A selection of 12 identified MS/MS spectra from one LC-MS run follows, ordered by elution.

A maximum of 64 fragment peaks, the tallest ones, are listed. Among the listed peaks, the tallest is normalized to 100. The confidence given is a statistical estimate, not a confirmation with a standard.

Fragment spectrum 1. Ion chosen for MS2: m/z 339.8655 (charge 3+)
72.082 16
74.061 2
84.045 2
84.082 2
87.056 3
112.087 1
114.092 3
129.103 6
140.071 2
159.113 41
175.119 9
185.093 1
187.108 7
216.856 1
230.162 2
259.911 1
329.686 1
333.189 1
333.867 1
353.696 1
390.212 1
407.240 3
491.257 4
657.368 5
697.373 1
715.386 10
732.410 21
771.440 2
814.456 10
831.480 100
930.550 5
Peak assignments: 72.082 V immonium; 84.045 E-H2O immonium; 84.082 K-NH3 immonium; 112.087 R-NH3 immonium; 159.113 a2; 175.119 y1; 187.108 b2; 230.162 y3 2+; 329.686 y5-NH3 2+; 407.240 y7-H2O 2+; 732.410 y6; 814.456 y7-NH3; 831.480 y7; 930.550 y8
Ranked matches:
1. SVVGSERKR [confident]
Backbone bonds with an ion: 5 of 8; Precursor neutral mass: 1016.575 Da

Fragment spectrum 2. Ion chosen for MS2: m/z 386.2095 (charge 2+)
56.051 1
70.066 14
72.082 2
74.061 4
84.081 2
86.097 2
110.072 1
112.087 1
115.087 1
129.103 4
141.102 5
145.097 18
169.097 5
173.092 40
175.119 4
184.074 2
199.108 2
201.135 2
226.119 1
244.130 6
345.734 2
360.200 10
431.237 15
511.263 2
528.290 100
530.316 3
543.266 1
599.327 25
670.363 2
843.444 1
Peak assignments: 70.066 P immonium; 74.061 a1; 112.087 R-NH3 immonium; 141.102 internal AP-CO; 145.097 a2; 169.097 internal AP; 173.092 b2; 175.119 y1; 226.119 b3-H2O; 244.130 b3; 360.200 y4; 431.237 y5; 511.263 y6-NH3; 528.290 y6; 599.327 y7; 670.363 y8
Ranked matches:
1. TAAPAGGAR [confident]
Backbone bonds with an ion: 6 of 8; Precursor neutral mass: 770.404 Da

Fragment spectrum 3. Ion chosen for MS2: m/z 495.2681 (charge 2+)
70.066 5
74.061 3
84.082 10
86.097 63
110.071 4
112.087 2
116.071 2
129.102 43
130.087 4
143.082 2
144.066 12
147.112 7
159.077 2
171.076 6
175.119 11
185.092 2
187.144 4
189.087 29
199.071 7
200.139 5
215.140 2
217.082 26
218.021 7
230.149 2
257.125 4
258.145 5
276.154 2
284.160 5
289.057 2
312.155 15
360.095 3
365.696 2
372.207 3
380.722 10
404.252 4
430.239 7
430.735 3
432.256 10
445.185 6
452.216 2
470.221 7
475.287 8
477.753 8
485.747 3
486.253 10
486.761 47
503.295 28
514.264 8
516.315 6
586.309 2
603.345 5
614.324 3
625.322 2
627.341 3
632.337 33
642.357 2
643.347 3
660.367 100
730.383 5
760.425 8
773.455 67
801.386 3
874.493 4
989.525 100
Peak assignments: 74.061 T immonium; 84.082 K-NH3 immonium; 86.097 L/I immonium; 129.102 y1-H2O; 130.087 y1-NH3; 147.112 y1; 187.144 internal TI-CO; 189.087 a2; 199.071 b2-H2O; 200.139 internal AK; 215.140 internal TI; 217.082 b2; 257.125 internal GQA; 258.145 y2-H2O; 276.154 y2; 312.155 b3-H2O; 404.252 y3; 475.287 y4; 486.253 prec-H2O 2+; 486.761 prec-NH3 2+; 586.309 y5-NH3; 603.345 y5; 642.357 y6-H2O; 643.347 y6-NH3; 660.367 y6; 773.455 y7; 874.493 y8; 989.525 prec
Ranked matches:
1. DTIGQAKEK [confident]
Backbone bonds with an ion: 8 of 8; Precursor neutral mass: 988.522 Da

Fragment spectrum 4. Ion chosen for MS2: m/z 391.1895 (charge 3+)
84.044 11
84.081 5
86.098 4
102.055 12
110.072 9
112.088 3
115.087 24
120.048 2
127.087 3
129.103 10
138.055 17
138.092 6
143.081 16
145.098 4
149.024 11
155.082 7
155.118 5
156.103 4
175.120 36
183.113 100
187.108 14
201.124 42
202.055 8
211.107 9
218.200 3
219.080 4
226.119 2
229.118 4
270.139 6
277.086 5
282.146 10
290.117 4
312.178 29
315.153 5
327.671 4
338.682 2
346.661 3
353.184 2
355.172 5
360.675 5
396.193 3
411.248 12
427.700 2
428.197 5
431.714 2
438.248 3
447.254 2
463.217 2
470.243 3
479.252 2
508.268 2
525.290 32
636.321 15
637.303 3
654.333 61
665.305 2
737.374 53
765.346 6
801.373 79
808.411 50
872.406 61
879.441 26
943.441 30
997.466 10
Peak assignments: 84.044 E-H2O immonium; 102.055 a1; 110.072 H immonium; 112.088 R-NH3 immonium; 115.087 internal AA-CO; 143.081 internal AA; 175.120 y1; 201.124 a2; 211.107 b2-H2O; 219.080 internal AM(ox); 229.118 b2; 277.086 internal M(ox)E; 282.146 b3-H2O; 290.117 internal AAM(ox); 312.178 y2; 315.153 y8 3+; 327.671 y5 2+; 353.184 b4-H2O; 411.248 y3; 427.700 y7-H2O 2+; 428.197 y7-NH3 2+; 463.217 y8-H2O 2+; 508.268 y4-NH3; 525.290 y4; 636.321 y5-H2O; 637.303 y5-NH3; 654.333 y5; 737.374 y6-CH4SO; 801.373 y6; 808.411 y7-CH4SO; 872.406 y7; 879.441 y8-CH4SO; 943.441 y8
Ranked matches:
1. EVAAM(ox)ENVHR [confident]
Backbone bonds with an ion: 8 of 9; Precursor neutral mass: 1170.547 Da

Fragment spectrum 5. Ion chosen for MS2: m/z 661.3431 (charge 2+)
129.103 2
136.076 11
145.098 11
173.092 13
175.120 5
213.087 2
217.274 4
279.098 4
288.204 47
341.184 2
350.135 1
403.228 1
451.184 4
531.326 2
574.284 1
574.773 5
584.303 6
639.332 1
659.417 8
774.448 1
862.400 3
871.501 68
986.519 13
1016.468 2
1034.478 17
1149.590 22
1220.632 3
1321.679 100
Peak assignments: 136.076 Y immonium; 145.098 a2; 173.092 b2; 175.120 y1; 213.087 internal DP; 279.098 internal YD; 288.204 y2; 341.184 internal PDK; 350.135 internal AYD; 403.228 y3; 451.184 b4; 531.326 y4; 574.284 b10 2+; 584.303 internal PDKKD; 659.417 y5; 774.448 y6; 871.501 y7; 986.519 y8; 1016.468 b9-H2O; 1034.478 b9; 1149.590 y9; 1220.632 y10; 1321.679 prec
Ranked matches:
1. TAYDPDKKDLR [confident]
Backbone bonds with an ion: 10 of 10; Precursor neutral mass: 1320.672 Da

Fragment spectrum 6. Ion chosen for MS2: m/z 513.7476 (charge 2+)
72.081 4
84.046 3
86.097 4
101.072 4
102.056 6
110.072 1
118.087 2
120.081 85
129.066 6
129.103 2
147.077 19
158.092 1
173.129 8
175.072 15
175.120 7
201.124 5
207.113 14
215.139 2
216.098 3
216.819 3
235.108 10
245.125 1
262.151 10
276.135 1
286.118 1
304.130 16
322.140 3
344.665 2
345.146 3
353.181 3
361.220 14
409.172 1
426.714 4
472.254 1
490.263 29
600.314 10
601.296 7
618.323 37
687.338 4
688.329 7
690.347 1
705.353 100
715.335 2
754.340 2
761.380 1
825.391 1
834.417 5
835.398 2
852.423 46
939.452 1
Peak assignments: 72.081 V immonium; 84.046 E-H2O immonium; 101.072 Q immonium; 102.056 E immonium; 120.081 F immonium; 147.077 a2; 158.092 y1-NH3; 175.072 b2; 175.120 y1; 207.113 internal SF-CO; 216.098 internal SQ; 235.108 internal SF; 245.125 y2-NH3; 262.151 y2; 304.130 b3-H2O; 322.140 b3; 344.665 y6-NH3 2+; 353.181 y6 2+; 361.220 y3; 409.172 b4; 426.714 y7 2+; 472.254 y4-H2O; 490.263 y4; 600.314 y5-H2O; 601.296 y5-NH3; 618.323 y5; 687.338 y6-H2O; 688.329 y6-NH3; 705.353 y6; 834.417 y7-H2O; 835.398 y7-NH3; 852.423 y7; 939.452 y8
Ranked matches:
1. SSFSQEVSR [confident]
Backbone bonds with an ion: 8 of 8; Precursor neutral mass: 1025.481 Da

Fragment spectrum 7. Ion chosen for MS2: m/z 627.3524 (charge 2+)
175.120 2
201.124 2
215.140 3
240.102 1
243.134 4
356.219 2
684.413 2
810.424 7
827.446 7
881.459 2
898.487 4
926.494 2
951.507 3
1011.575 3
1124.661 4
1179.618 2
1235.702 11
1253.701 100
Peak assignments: 175.120 y1; 215.140 a2; 243.134 b2; 356.219 b3; 810.424 y7-NH3; 827.446 y7; 881.459 y8-NH3; 898.487 y8; 1011.575 y9; 1124.661 y10; 1253.701 prec
Ranked matches:
1. EIIAPSPQRSR [confident]
Backbone bonds with an ion: 5 of 10; Precursor neutral mass: 1252.690 Da

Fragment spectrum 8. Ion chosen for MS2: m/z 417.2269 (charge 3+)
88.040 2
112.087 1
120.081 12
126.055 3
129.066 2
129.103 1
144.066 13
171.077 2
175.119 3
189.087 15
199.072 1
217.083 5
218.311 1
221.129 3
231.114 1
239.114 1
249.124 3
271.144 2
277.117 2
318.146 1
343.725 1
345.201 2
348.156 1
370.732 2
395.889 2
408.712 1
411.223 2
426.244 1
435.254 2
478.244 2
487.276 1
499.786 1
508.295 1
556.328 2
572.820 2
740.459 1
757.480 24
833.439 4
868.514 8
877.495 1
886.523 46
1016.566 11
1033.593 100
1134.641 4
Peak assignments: 88.040 a1; 112.087 R-NH3 immonium; 120.081 F immonium; 175.119 y1; 189.087 a2; 199.072 b2-H2O; 217.083 b2; 221.129 internal TF-CO; 231.114 internal TF-H2O; 249.124 internal TF; 277.117 internal FE; 343.725 y5 2+; 345.201 y8 3+; 348.156 internal FEA; 370.732 y6-NH3 2+; 411.223 prec-H2O 3+; 435.254 y7-NH3 2+; 508.295 y8-H2O 2+; 556.328 y4-NH3; 740.459 y6-NH3; 757.480 y6; 868.514 y7-H2O; 886.523 y7; 1016.566 y8-NH3; 1033.593 y8; 1134.641 y9
Ranked matches:
1. DTFEALKRNR [confident]
Backbone bonds with an ion: 6 of 9; Precursor neutral mass: 1248.659 Da

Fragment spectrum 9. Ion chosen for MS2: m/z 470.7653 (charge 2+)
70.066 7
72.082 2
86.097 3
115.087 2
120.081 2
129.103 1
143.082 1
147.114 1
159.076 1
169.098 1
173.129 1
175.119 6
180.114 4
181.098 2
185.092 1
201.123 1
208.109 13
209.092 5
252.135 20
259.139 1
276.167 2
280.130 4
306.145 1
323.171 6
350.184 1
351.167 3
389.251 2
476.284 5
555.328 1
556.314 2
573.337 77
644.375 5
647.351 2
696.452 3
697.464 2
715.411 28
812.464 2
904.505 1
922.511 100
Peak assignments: 70.066 P immonium; 86.097 L/I immonium; 115.087 internal AA-CO; 143.082 internal AA; 169.098 internal PA; 173.129 internal SL-CO; 175.119 y1; 185.092 internal PS; 201.123 internal SL; 208.109 b2-H2O; 209.092 b2-NH3; 259.139 y2-NH3; 276.167 y2; 280.130 b3-NH3; 350.184 b4-H2O; 351.167 b4-NH3; 389.251 y3; 476.284 y4; 555.328 y5-H2O; 556.314 y5-NH3; 573.337 y5; 644.375 y6; 647.351 b7-H2O; 715.411 y7; 812.464 y8
Ranked matches:
1. QPAAPSLTR [confident]
Backbone bonds with an ion: 8 of 8; Precursor neutral mass: 939.516 Da

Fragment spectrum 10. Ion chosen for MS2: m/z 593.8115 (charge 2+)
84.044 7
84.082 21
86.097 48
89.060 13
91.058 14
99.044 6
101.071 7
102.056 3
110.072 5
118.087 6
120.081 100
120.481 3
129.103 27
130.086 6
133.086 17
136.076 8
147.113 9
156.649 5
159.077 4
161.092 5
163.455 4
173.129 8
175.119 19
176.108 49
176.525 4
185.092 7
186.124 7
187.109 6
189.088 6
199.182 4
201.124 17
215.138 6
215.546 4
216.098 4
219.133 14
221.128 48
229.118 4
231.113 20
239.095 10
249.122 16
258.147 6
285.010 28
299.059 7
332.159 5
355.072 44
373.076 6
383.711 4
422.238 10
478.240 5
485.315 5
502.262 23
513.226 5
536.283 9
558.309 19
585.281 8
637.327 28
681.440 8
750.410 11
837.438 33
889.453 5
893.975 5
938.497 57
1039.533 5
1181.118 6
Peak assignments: 84.044 Q-NH3 immonium; 84.082 K-NH3 immonium; 86.097 L/I immonium; 101.071 Q immonium; 120.081 F immonium; 129.103 y1-H2O; 130.086 y1-NH3; 147.113 y1; 161.092 internal TS-CO; 173.129 internal SL-CO; 189.088 internal TS; 201.124 internal SL; 215.138 internal LT; 216.098 internal TN; 221.128 a2; 231.113 b2-H2O; 249.122 b2; 258.147 y2-NH3; 332.159 b3-H2O; 422.238 y3; 536.283 y4; 637.327 y5; 750.410 y6; 837.438 y7; 938.497 y8; 1039.533 y9
Ranked matches:
1. FTTSLTNFQK [confident]
Backbone bonds with an ion: 8 of 9; Precursor neutral mass: 1185.608 Da

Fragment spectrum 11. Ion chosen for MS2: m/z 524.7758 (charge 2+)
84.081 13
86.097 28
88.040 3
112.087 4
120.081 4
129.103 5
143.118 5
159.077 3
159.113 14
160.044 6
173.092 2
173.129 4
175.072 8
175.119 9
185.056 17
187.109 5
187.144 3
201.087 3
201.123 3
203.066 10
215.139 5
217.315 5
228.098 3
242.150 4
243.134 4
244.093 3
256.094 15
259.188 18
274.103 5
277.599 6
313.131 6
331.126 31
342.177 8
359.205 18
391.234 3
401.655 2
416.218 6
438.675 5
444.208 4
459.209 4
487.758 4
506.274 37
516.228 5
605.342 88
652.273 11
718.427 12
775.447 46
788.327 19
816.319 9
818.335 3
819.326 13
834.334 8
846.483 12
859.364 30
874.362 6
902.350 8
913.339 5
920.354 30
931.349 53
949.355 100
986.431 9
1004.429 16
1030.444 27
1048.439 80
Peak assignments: 86.097 L/I immonium; 88.040 a1; 112.087 R-NH3 immonium; 120.081 F immonium; 175.072 a2; 175.119 y1; 185.056 b2-H2O; 203.066 b2; 242.150 internal AGI; 256.094 b3-H2O; 274.103 b3; 331.126 b4; 342.177 y3-NH3; 359.205 y3; 416.218 a5; 444.208 b5; 506.274 y4; 605.342 y5; 718.427 y6; 775.447 y7; 846.483 y8
Ranked matches:
1. DSAGIVFPSR [confident]
Backbone bonds with an ion: 7 of 9; Precursor neutral mass: 1047.537 Da

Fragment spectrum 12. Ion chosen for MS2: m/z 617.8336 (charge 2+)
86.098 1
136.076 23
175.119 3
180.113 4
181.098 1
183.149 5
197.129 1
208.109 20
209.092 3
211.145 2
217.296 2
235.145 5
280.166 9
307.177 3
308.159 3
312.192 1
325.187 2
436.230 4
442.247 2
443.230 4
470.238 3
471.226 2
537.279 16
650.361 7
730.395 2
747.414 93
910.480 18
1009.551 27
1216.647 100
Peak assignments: 86.098 L/I immonium; 136.076 Y immonium; 175.119 y1; 183.149 internal PI-CO; 197.129 internal PV; 208.109 b2-H2O; 209.092 b2-NH3; 211.145 internal PI; 307.177 b3-H2O; 308.159 b3-NH3; 312.192 internal PIT; 325.187 b3; 436.230 y4; 470.238 b4-H2O; 471.226 b4-NH3; 537.279 y5; 650.361 y6; 730.395 y7-NH3; 747.414 y7; 910.480 y8; 1009.551 y9
Ranked matches:
1. QPVYPITGGFR [confident]
Backbone bonds with an ion: 7 of 10; Precursor neutral mass: 1233.653 Da

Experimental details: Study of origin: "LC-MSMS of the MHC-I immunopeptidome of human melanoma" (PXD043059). Taxon: Homo sapiens. Undigested sample; no protease applied. Measured on orbitrap.